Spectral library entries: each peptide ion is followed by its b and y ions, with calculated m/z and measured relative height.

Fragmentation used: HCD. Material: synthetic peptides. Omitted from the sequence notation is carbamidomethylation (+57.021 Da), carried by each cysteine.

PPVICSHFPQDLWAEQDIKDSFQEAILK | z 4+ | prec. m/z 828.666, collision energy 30
{147.113, 58.3%} [y1]
{195.113, 5.6%} [b2]
{260.197, 58.3%} [y2]
{294.181, 8.3%} [b3]
{373.281, 11.1%} [y3]
{396.197, 100.0%} [b7++]
{407.265, 8.3%} [b4]
{444.318, 22.2%} [y4]
{469.731, 50.0%} [b8++]
{567.296, 5.6%} [b5]
{573.361, 5.6%} [y5]
{582.287, 22.2%} [b10++]
{589.824, 38.9%} [y10++]
{639.800, 91.7%} [b11++]
{646.366, 30.6%} [y11++]
{654.328, 11.1%} [b6]
{696.342, 61.1%} [b12++]
{767.909, 13.9%} [y13++]
{789.382, 25.0%} [b13++]
{791.387, 86.1%} [b7]
{792.069, 72.2%} [y20+++]
{824.901, 38.9%} [b14++]
{832.430, 11.1%} [y14++]
{848.488, 8.3%} [y7]
{867.949, 22.2%} [y15++]
{889.422, 19.4%} [b15++]
{935.520, 22.2%} [y8]
{938.455, 100.0%} [b8]
{960.989, 47.2%} [y16++]
{969.132, 13.9%} [y24+++]
{1010.965, 47.2%} [b17++]
{1017.531, 30.6%} [y17++]
{1050.547, 58.3%} [y9]
{1067.507, 11.1%} [b18++]
{1072.201, 22.2%} [y27+++]
{1075.044, 36.1%} [y18++]
{1178.642, 41.7%} [y10]
{1187.600, 88.9%} [y20++]
{1406.753, 8.3%} [y12]

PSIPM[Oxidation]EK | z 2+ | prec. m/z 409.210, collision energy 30
{147.113, 4.0%} [y1]
{185.092, 32.0%} [b2]
{276.155, 4.0%} [y2]
{298.176, 4.0%} [b3]
{423.191, 6.0%} [y3]
{520.244, 100.0%} [y4]
{633.328, 15.0%} [y5]
{720.360, 31.0%} [y6]

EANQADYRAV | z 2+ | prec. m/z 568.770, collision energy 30
{118.086, 5.0%} [y1]
{189.123, 7.0%} [y2]
{201.087, 12.0%} [b2]
{315.130, 11.0%} [b3]
{345.224, 20.0%} [y3]
{411.709, 5.0%} [y7++]
{443.188, 8.0%} [b4]
{468.730, 9.0%} [y8++]
{508.288, 80.0%} [y4]
{510.231, 3.0%} [b9++]
{514.226, 3.0%} [b5]
{623.315, 82.0%} [y5]
{694.352, 100.0%} [y6]
{822.410, 26.0%} [y7]
{936.453, 23.0%} [y8]
{948.417, 3.0%} [b8]
{1019.454, 3.0%} [b9]

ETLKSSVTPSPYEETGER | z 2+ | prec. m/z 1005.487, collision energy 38
{175.119, 16.0%} [y1]
{231.098, 17.0%} [b2]
{304.162, 2.0%} [y2]
{361.183, 4.0%} [y3]
{462.231, 17.0%} [y4]
{472.277, 2.0%} [b4]
{559.309, 9.0%} [b5]
{582.762, 1.0%} [y10++]
{591.273, 15.0%} [y5]
{646.341, 5.0%} [b6]
{720.316, 5.0%} [y6]
{833.900, 2.0%} [y15++]
{883.379, 1.0%} [y7]
{980.432, 21.0%} [y8]
{1067.464, 10.0%} [y9]
{1164.517, 100.0%} [y10]
{1265.564, 41.0%} [y11]
{1364.633, 14.0%} [y12]
{1451.665, 19.0%} [y13]
{1538.697, 29.0%} [y14]

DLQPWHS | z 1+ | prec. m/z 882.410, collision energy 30
{229.118, 11.0%} [b2]
{243.109, 84.0%} [y2]
{357.177, 22.0%} [b3]
{429.188, 9.0%} [y3]
{454.230, 12.0%} [b4]
{526.241, 100.0%} [y4]
{640.309, 7.0%} [b5]
{767.383, 8.0%} [y6]
{777.368, 12.0%} [b6]

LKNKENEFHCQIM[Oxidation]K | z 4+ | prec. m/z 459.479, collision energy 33
{147.113, 91.0%} [y1]
{242.186, 26.0%} [b2]
{243.141, 10.0%} [b6+++]
{294.148, 83.0%} [y2]
{348.164, 31.0%} [y5++]
{356.229, 5.0%} [b3]
{407.232, 39.0%} [y3]
{416.694, 46.0%} [y6++]
{428.730, 9.0%} [b7++]
{434.208, 8.0%} [b10+++]
{476.894, 12.0%} [b11+++]
{490.228, 67.0%} [y7++]
{493.895, 36.0%} [y11+++]
{502.264, 9.0%} [b8++]
{535.291, 43.0%} [y4]
{554.749, 20.0%} [y8++]
{570.793, 21.0%} [b9++]
{574.608, 87.0%} [y13+++]
{611.771, 34.0%} [y9++]
{650.809, 18.0%} [b10++]
{676.292, 51.0%} [y10++]
{695.321, 88.0%} [y5]
{714.838, 38.0%} [b11++]
{740.340, 100.0%} [y11++]
{832.380, 29.0%} [y6]
{979.449, 12.0%} [y7]

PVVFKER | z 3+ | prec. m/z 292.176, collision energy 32
{175.119, 89.0%} [y1]
{197.128, 78.0%} [b2]
{296.197, 16.0%} [b3]
{304.162, 72.0%} [y2]
{432.257, 55.0%} [y3]
{579.325, 100.0%} [y4]
{678.393, 30.0%} [y5]

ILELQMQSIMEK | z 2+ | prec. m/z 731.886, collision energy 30
{147.113, 16.0%} [y1]
{227.175, 100.0%} [b2]
{276.155, 15.0%} [y2]
{356.218, 80.0%} [b3]
{407.196, 38.0%} [y3]
{469.302, 9.0%} [b4]
{497.738, 2.0%} [y8++]
{520.280, 12.0%} [y4]
{554.280, 6.0%} [y9++]
{597.361, 7.0%} [b5]
{607.312, 38.0%} [y5]
{675.344, 6.0%} [y11++]
{728.401, 4.0%} [b6]
{735.371, 35.0%} [y6]
{856.460, 3.0%} [b7]
{866.411, 84.0%} [y7]
{943.492, 2.0%} [b8]
{994.470, 66.0%} [y8]
{1056.576, 1.0%} [b9]
{1107.554, 73.0%} [y9]
{1236.596, 87.0%} [y10]
{1349.680, 13.0%} [y11]

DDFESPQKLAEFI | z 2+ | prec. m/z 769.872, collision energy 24
{132.102, 13.0%} [y1]
{231.061, 5.0%} [b2]
{279.170, 100.0%} [y2]
{378.130, 17.0%} [b3]
{408.213, 9.0%} [y3]
{473.274, 2.0%} [y8++]
{474.209, 4.0%} [b8++]
{479.250, 3.0%} [y4]
{507.172, 16.0%} [b4]
{530.751, 9.0%} [b9++]
{566.269, 21.0%} [b10++]
{592.334, 2.0%} [y5]
{594.204, 18.0%} [b5]
{630.791, 41.0%} [b11++]
{654.845, 2.0%} [y11++]
{704.325, 19.0%} [b12++]
{720.429, 6.0%} [y6]
{819.316, 4.0%} [b7]
{848.488, 1.0%} [y7]
{945.540, 36.0%} [y8]
{947.411, 5.0%} [b8]
{1032.572, 20.0%} [y9]
{1060.495, 14.0%} [b9]
{1131.532, 24.0%} [b10]
{1161.615, 5.0%} [y10]
{1260.574, 62.0%} [b11]
{1407.643, 3.0%} [b12]

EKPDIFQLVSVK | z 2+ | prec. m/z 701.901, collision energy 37
{147.113, 66.7%} [y1]
{246.181, 28.2%} [y2]
{258.145, 17.9%} [b2]
{333.213, 100.0%} [y3]
{355.198, 2.6%} [b3]
{432.282, 53.9%} [y4]
{470.225, 2.6%} [b4]
{545.366, 48.7%} [y5]
{573.332, 25.6%} [y10++]
{637.379, 5.1%} [y11++]
{673.424, 33.3%} [y6]
{820.493, 61.5%} [y7]
{858.436, 2.6%} [b7]
{933.577, 30.8%} [y8]
{1048.604, 33.3%} [y9]
{1145.656, 64.1%} [y10]

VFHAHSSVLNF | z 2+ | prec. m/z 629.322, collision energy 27
{166.086, 70.0%} [y1]
{247.144, 11.0%} [b2]
{280.129, 57.0%} [y2]
{383.685, 14.0%} [b7++]
{384.203, 14.0%} [b3]
{393.213, 9.0%} [y3]
{433.219, 56.0%} [b8++]
{455.240, 8.0%} [b4]
{489.761, 43.0%} [b9++]
{506.254, 7.0%} [y9++]
{546.783, 68.0%} [b10++]
{592.299, 16.0%} [b5]
{679.331, 21.0%} [b6]
{766.363, 27.0%} [b7]
{865.432, 90.0%} [b8]
{978.516, 100.0%} [b9]
{1011.501, 16.0%} [y9]
{1092.558, 27.0%} [b10]

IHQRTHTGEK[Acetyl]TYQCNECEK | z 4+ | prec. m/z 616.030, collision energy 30
{147.113, 6.0%} [y1]
{251.150, 7.0%} [b2]
{276.155, 4.0%} [y2]
{410.883, 8.0%} [b10+++]
{420.155, 5.0%} [y6++]
{436.186, 8.0%} [y3]
{444.565, 17.0%} [b11+++]
{484.184, 2.0%} [y7++]
{498.920, 2.0%} [b12+++]
{530.768, 11.0%} [b9++]
{565.229, 6.0%} [y4]
{615.821, 100.0%} [b10++]
{666.344, 48.0%} [b11++]
{679.272, 17.0%} [y5]
{747.876, 12.0%} [b12++]
{773.417, 2.0%} [b6]
{811.905, 11.0%} [b13++]
{839.302, 41.0%} [y6]
{967.361, 16.0%} [y7]
{1130.424, 2.0%} [y8]

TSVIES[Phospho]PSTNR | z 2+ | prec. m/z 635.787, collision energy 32
{175.119, 19.0%} [y1]
{189.087, 30.0%} [b2]
{288.155, 30.0%} [b3]
{289.162, 10.0%} [y2]
{390.210, 6.0%} [y3]
{401.239, 7.0%} [b4]
{477.242, 8.0%} [y4]
{492.213, 9.0%} [y8++]
{574.294, 100.0%} [y5]
{741.293, 14.0%} [y6]
{870.335, 17.0%} [y7]
{983.419, 32.0%} [y8]
{1082.488, 6.0%} [y9]

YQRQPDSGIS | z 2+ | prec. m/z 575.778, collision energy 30
{106.050, 8.0%} [y1]
{219.134, 6.0%} [y2]
{292.129, 7.0%} [b2]
{363.187, 1.0%} [y4]
{394.688, 3.0%} [b6++]
{438.204, 3.0%} [b7++]
{448.230, 12.0%} [b3]
{466.715, 33.0%} [b8++]
{523.257, 13.0%} [b9++]
{575.267, 7.0%} [y6]
{576.289, 39.0%} [b4]
{703.326, 1.0%} [y7]
{788.369, 15.0%} [b6]
{859.427, 16.0%} [y8]
{875.401, 9.0%} [b7]
{932.422, 100.0%} [b8]
{987.485, 1.0%} [y9]
{1045.506, 9.0%} [b9]